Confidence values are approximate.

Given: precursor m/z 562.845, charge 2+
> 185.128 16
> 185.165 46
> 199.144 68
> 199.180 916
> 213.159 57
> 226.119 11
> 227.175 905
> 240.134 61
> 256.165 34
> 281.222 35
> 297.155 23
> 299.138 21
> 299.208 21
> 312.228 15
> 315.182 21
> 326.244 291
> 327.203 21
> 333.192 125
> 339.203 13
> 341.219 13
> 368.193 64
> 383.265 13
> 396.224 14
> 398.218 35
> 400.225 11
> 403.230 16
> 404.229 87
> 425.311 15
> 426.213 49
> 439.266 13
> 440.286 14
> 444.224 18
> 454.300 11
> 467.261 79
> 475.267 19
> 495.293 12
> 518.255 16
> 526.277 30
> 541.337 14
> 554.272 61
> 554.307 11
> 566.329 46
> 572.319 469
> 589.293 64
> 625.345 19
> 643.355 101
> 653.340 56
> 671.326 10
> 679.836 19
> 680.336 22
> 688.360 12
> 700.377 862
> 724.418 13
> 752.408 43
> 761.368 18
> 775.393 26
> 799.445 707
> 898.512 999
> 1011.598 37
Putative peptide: IIVVGAPAAWK (secure)
Modifications: none
Theoretical neutral mass: 1123.6754 Da
Backbone bonds with an ion: 9 of 10
Protein's organism: Chaetomium thermophilum
Neutral mass: 1123.675 Da
Order not shown by the fragments: W10-K11
What each peak is:
mz,ion
333.192,y2
404.229,y3
475.267,y4
572.319,y5
643.355,y6
700.377,y7
799.445,y8
400.225,y8^2+
898.512,y9
1011.598,y10
227.175,b2
326.244,b3
425.311,b4
315.182,y2-H2O
199.180,a2
185.165,IV-CO internal
199.144,VV internal
213.159,IV internal
226.119,GAP internal
240.134,APA internal
256.165,VVG internal
297.155,GAPA internal
312.228,IVV internal
327.203,VVGA internal
426.213,PAAW internal

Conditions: Taxonomy: Thermochaetoides thermophila. Conditions of this sample: material: purified mitochondrial complex I. Protease used: trypsin. Spectra from Orbitrap Fusion Lumos, fragmentation method HCD.